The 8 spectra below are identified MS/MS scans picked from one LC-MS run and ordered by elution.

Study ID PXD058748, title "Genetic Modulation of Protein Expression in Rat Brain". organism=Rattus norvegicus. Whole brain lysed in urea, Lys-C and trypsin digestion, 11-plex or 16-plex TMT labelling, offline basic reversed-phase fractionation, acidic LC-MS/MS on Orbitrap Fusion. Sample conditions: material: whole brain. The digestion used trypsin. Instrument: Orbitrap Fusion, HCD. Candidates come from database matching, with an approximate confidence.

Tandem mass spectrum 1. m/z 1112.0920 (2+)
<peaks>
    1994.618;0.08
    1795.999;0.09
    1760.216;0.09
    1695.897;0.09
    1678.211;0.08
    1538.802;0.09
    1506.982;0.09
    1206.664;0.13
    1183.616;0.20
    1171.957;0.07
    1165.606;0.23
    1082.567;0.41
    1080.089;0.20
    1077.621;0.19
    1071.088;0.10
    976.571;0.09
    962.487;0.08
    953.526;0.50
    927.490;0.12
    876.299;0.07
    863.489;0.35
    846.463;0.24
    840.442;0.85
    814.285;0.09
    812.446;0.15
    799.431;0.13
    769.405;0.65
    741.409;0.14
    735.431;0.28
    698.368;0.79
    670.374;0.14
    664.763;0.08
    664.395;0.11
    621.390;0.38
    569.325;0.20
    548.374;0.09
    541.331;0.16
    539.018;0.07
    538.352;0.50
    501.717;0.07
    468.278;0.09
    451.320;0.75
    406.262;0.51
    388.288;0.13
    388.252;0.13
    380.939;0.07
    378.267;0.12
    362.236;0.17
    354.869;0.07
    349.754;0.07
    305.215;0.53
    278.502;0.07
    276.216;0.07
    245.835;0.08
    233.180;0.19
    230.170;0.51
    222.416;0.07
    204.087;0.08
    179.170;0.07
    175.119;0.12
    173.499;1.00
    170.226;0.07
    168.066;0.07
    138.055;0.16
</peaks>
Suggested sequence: (tmtpro)-TYEAALETIQNM(ox)SK(tmtpro) (99%)
Explained intensity: 64%
Fragment matches:
* 305.215 = intact tag
* 378.267 = a1
* 406.262 = b1
* 451.320 = y1
* 538.352 = y2
* 541.331 = a2
* 569.325 = b2
* 621.390 = y3-CH4SO
* 670.374 = a3
* 698.368 = b3
* 735.431 = y4-CH4SO
* 741.409 = a4
* 769.405 = b4
* 799.431 = y4
* 812.446 = a5
* 840.442 = b5
* 863.489 = y5-CH4SO
* 927.490 = y5
* 953.526 = b6
* 976.571 = y6-CH4SO
* 1077.621 = y7-CH4SO
* 1080.089 = precursor-CH4SO 2+
* 1082.567 = b7
* 1165.606 = b8-H2O
* 1183.616 = b8
* 1206.664 = y8-CH4SO
* 1538.802 = b11

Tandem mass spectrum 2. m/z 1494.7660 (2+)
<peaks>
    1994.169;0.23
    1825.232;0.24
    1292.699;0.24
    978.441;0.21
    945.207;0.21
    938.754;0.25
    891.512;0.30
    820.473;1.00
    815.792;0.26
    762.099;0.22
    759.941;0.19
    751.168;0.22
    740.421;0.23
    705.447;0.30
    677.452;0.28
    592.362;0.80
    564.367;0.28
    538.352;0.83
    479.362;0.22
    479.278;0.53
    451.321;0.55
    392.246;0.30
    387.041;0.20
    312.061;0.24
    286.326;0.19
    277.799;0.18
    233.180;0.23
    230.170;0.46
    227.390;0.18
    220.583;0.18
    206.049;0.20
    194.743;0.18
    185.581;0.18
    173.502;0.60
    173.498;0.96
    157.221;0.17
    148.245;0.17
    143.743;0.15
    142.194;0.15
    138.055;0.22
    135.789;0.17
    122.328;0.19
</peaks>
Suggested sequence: (tmtpro)-SSLLDAQGDFQETPVDQDTVSK(tmtpro) (90%)
Explained intensity: 41%
Fragment matches:
* 392.246 = b1
* 451.321 = y1
* 479.278 = b2
* 538.352 = y2
* 564.367 = a3
* 592.362 = b3
* 677.452 = a4
* 705.447 = b4
* 820.473 = b5
* 891.512 = b6
* 1292.699 = y9

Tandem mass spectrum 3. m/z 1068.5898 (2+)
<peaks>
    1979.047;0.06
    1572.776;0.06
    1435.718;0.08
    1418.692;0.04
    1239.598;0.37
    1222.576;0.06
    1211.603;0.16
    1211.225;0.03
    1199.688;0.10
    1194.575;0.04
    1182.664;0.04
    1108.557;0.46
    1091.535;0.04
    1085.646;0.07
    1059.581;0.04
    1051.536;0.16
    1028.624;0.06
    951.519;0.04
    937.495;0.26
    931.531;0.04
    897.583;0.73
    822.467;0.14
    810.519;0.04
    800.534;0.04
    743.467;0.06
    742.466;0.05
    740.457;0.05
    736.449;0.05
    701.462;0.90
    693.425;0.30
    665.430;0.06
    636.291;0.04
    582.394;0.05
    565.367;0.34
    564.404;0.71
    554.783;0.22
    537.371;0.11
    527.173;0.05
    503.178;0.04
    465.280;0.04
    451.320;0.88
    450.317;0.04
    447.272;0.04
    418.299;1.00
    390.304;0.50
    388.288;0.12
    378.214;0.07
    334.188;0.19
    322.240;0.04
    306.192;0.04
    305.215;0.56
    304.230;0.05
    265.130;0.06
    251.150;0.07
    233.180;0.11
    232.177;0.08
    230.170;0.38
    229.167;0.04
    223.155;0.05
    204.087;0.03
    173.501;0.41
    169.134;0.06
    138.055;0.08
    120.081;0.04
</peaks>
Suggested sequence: (tmtpro)-LFQEDNGMPVHLK(tmtpro) (99%)
Explained intensity: 77%
Fragment matches:
* 120.081 = immonium F
* 223.155 = int. HL-CO
* 251.150 = int. HL
* 305.215 = intact tag
* 334.188 = int. PVH
* 390.304 = a1
* 418.299 = b1
* 447.272 = int. PVHL
* 451.320 = y1
* 537.371 = a2
* 564.404 = y2
* 565.367 = b2
* 665.430 = a3
* 693.425 = b3
* 701.462 = y3
* 800.534 = y4
* 822.467 = b4
* 897.583 = y5
* 937.495 = b5
* 1028.624 = y6
* 1051.536 = b6
* 1059.581 = precursor-H2O 2+
* 1085.646 = y7
* 1091.535 = b7-NH3
* 1108.557 = b7
* 1182.664 = y8-NH3
* 1199.688 = y8
* 1211.603 = a8
* 1222.576 = b8-NH3
* 1239.598 = b8
* 1418.692 = b10-NH3
* 1435.718 = b10
* 1572.776 = b11

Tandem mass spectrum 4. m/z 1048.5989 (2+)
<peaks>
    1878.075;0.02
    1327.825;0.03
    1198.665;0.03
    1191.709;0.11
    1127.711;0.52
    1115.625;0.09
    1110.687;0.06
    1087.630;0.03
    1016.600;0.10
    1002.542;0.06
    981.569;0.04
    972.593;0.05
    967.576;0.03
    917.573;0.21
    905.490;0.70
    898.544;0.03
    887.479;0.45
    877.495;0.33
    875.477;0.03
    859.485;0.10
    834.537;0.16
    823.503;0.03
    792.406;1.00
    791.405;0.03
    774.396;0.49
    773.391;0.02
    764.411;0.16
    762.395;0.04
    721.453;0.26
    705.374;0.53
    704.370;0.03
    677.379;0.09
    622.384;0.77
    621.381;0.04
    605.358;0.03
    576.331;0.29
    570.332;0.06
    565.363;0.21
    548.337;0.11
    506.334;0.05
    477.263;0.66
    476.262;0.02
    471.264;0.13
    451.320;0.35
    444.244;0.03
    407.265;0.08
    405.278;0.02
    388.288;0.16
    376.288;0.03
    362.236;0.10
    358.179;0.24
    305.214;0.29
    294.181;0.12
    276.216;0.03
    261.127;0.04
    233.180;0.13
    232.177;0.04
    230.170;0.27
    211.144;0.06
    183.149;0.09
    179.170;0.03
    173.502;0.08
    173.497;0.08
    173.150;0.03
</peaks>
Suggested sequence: (tmtpro)-GDVESIPIM(ox)LVGNK(tmtpro) (99%)
Explained intensity: 84%
Fragment matches:
* 183.149 = int. IP-CO
* 211.144 = int. IP
* 261.127 = int. IM(ox)
* 305.214 = intact tag
* 358.179 = int. PIM(ox)
* 362.236 = b1
* 451.320 = y1
* 471.264 = int. IPIM(ox)
* 477.263 = b2
* 548.337 = a3
* 565.363 = y2
* 570.332 = int. PIM(ox)LV
* 576.331 = b3
* 605.358 = y3-NH3
* 622.384 = y3
* 677.379 = a4
* 705.374 = b4
* 721.453 = y4
* 764.411 = a5
* 774.396 = b5-H2O
* 792.406 = b5
* 834.537 = y5
* 877.495 = a6
* 887.479 = b6-H2O
* 905.490 = b6
* 917.573 = y6-CH4SO
* 981.569 = y6
* 1002.542 = b7
* 1016.600 = precursor-CH4SO 2+
* 1087.630 = a8
* 1115.625 = b8
* 1127.711 = y8-CH4SO
* 1191.709 = y8
* 1198.665 = b9-CH4SO
* 1327.825 = y10-CH4SO

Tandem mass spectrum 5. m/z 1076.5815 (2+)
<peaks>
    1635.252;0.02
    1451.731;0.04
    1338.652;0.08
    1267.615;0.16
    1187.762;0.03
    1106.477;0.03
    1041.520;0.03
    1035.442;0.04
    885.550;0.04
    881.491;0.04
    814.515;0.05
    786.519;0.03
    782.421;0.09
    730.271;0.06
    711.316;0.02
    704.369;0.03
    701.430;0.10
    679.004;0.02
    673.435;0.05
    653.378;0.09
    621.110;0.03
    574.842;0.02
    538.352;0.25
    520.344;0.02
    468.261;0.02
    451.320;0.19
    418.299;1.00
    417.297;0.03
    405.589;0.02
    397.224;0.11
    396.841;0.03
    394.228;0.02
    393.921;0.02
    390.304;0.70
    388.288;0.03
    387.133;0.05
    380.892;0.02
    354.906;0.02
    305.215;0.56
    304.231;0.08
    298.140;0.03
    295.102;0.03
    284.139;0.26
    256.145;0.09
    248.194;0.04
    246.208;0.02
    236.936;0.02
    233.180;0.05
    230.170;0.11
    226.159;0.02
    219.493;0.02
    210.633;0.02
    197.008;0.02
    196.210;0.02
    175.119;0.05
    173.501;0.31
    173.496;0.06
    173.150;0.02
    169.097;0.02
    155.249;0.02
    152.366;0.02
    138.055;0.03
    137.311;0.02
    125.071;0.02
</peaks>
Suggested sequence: (tmtpro)-IPWIAPEC(cam)VEDSK(tmtpro) (99%)
Explained intensity: 74%
Fragment matches:
* 169.097 = int. AP
* 256.145 = int. PW-CO
* 284.139 = int. PW
* 298.140 = int. APE
* 305.215 = intact tag
* 387.133 = int. PEC(cam)
* 390.304 = a1
* 397.224 = int. PWI
* 418.299 = b1
* 451.320 = y1
* 468.261 = int. PWIA
* 520.344 = y2-H2O
* 538.352 = y2
* 653.378 = y3
* 673.435 = a3
* 701.430 = b3
* 730.271 = int. PEC(cam)VED
* 782.421 = y4
* 786.519 = a4
* 814.515 = b4
* 881.491 = y5
* 885.550 = b5
* 1041.520 = y6
* 1267.615 = y8
* 1338.652 = y9
* 1451.731 = y10

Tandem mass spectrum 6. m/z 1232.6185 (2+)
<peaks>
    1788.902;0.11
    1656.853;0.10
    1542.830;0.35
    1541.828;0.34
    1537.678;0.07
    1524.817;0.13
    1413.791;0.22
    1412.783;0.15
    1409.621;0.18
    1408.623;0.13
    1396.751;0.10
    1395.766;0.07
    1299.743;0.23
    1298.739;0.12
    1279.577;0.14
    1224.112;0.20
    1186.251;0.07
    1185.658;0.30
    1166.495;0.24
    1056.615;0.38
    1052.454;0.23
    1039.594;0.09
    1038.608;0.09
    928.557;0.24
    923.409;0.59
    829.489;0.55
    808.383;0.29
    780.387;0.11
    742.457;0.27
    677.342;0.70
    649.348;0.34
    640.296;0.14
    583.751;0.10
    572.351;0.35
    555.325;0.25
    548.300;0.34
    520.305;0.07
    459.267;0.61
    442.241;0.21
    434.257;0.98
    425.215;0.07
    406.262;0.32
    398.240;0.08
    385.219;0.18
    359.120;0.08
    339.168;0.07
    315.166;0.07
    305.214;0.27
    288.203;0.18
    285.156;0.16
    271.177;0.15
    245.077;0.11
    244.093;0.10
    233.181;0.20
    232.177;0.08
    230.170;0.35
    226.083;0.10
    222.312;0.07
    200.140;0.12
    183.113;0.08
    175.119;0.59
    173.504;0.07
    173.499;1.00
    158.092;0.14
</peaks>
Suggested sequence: (tmtpro)-ENEMDENLEQVSGIIGNLR (99%)
Explained intensity: 79%
Fragment matches:
* 158.092 = y1-NH3
* 175.119 = y1
* 226.083 = int. NE-H2O
* 244.093 = int. NE
* 245.077 = int. DE
* 271.177 = y2-NH3
* 285.156 = int. IGN
* 288.203 = y2
* 305.214 = intact tag
* 315.166 = int. QVS
* 359.120 = int. DEN
* 385.219 = y3-NH3
* 398.240 = int. IIGN
* 406.262 = a1
* 434.257 = b1
* 442.241 = y4-NH3
* 459.267 = y4
* 520.305 = a2
* 548.300 = b2
* 555.325 = y5-NH3
* 572.351 = y5
* 649.348 = a3
* 677.342 = b3
* 742.457 = y7
* 780.387 = a4
* 808.383 = b4
* 829.489 = y8
* 923.409 = b5
* 928.557 = y9
* 1038.608 = y10-H2O
* 1039.594 = y10-NH3
* 1052.454 = b6
* 1056.615 = y10
* 1166.495 = b7
* 1185.658 = y11
* 1224.112 = precursor-NH3 2+
* 1279.577 = b8
* 1298.739 = y12
* 1395.766 = y13-NH3
* 1408.623 = b9
* 1409.621 = b9 13C
* 1412.783 = y13
* 1413.791 = y13 13C
* 1541.828 = y14
* 1542.830 = y14 13C
* 1656.853 = y15

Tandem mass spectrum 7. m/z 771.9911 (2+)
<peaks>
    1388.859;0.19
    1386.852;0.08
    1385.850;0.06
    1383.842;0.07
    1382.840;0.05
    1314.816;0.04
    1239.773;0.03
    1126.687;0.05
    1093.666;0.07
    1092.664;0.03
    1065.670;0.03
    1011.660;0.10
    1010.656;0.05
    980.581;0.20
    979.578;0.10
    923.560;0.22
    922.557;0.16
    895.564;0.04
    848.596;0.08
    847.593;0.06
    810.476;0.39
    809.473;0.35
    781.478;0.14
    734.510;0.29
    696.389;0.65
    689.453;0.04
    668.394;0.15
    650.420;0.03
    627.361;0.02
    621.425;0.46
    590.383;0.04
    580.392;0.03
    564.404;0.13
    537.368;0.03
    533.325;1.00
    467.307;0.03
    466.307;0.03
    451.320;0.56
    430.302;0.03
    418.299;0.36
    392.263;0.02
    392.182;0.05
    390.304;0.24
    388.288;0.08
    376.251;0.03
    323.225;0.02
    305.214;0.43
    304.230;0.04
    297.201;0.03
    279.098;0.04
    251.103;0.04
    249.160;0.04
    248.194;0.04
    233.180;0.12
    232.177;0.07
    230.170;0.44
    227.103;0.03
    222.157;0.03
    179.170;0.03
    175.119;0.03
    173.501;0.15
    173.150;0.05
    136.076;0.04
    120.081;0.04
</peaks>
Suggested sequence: (tmtpro)-LDYILGLK(tmtpro) (99%)
Explained intensity: 62%
Fragment matches:
* 136.076 = immonium Y
* 251.103 = int. DY-CO
* 279.098 = int. DY
* 305.214 = intact tag
* 390.304 = a1
* 392.182 = int. DYI
* 418.299 = b1
* 451.320 = y1
* 533.325 = b2
* 564.404 = y2
* 621.425 = y3
* 668.394 = a3
* 696.389 = b3
* 734.510 = y4
* 781.478 = a4
* 809.473 = b4
* 847.593 = y5
* 922.557 = b5
* 979.578 = b6
* 1010.656 = y6
* 1092.664 = b7

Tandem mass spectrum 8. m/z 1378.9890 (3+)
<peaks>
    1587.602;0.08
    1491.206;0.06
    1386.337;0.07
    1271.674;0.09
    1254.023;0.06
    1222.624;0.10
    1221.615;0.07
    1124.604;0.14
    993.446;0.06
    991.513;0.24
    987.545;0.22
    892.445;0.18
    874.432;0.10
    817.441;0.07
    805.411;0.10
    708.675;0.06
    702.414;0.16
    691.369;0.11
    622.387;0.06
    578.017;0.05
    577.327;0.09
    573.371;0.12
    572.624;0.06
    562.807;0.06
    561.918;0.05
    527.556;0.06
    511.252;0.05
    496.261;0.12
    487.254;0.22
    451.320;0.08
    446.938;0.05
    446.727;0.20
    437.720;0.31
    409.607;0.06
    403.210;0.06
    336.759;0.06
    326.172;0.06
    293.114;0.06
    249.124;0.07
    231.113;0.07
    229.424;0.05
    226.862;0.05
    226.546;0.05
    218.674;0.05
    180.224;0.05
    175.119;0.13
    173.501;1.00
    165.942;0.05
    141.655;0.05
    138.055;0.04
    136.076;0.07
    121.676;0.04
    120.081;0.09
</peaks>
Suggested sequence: (tmtpro)-SGQNNSVFTLYELTSGEDTEEEEFHGLDEATLLR (90%)
Explained intensity: 37%
Fragment matches:
* 120.081 = immonium F
* 136.076 = immonium Y
* 175.119 = y1
* 562.807 = y10 2+
* 573.371 = y5
* 577.327 = b3
* 691.369 = b4
* 702.414 = y6
* 805.411 = b5
* 817.441 = y7
* 874.432 = b6-H2O
* 892.445 = b6
* 987.545 = y9
* 991.513 = b7
* 1124.604 = y10
* 1221.615 = b9-H2O
* 1222.624 = b9-H2O 13C
* 1271.674 = y11